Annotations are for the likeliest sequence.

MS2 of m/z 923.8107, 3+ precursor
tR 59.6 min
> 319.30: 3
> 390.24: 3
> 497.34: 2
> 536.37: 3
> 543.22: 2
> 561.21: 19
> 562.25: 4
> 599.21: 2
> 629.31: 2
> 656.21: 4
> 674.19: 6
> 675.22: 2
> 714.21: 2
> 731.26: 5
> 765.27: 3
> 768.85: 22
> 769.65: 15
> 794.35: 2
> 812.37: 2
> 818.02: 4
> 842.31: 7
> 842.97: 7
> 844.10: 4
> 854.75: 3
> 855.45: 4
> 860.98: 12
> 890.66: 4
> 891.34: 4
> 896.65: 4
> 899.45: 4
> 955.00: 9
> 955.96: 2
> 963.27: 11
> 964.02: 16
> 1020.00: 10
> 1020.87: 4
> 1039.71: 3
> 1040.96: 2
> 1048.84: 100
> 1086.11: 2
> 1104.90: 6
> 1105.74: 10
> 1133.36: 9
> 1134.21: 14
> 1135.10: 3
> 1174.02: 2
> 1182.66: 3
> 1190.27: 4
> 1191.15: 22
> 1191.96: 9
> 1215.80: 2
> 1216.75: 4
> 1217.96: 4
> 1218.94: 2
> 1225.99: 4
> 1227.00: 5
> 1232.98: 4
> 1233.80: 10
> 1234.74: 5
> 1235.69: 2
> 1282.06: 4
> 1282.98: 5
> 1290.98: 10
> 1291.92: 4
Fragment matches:
536.37	y4
765.27	y6 +ND
768.85	y10++
899.45	y12++ +NF
964.02	y13++ +Q
1020.00	y14++ +L
1048.84	y15++ +G
1133.36	y17++ +GL
1290.98	y20++ +EAN
860.98	y20+++
390.24	b3 +(ac)-M(ox)EA
561.21	b5 +NG
674.19	b6 +L
731.26	b7 +G
714.21	b7-NH3
955.00	y13-NH3++ or y13-H2O++
562.25	b5 iso1
675.22	b6 iso1
Suggested sequence: (ac)-M(ox)EANGLGLQNFPELK(itraq8)NDTFLR (confidence 0.99)
Mods: acetylation on the N-terminus, oxidation on M1 and an iTRAQ 8-plex tag on K15; Mass error: -0.3 ppm; Intensity explained: 51%; Bond coverage: 11 of 20; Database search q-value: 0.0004; Source protein: Uroporphyrinogen decarboxylase (Urod, A0A9K3Y7K6); Protein positions: 1-21

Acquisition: The sample analysed here came from Rattus rattus. Sample conditions: material: INS-1E insulinoma cells; strain: INS-1E. Digestion: trypsin. Instrument: LTQ Orbitrap Velos, CID. Fragment tolerance: 0.5 m/z.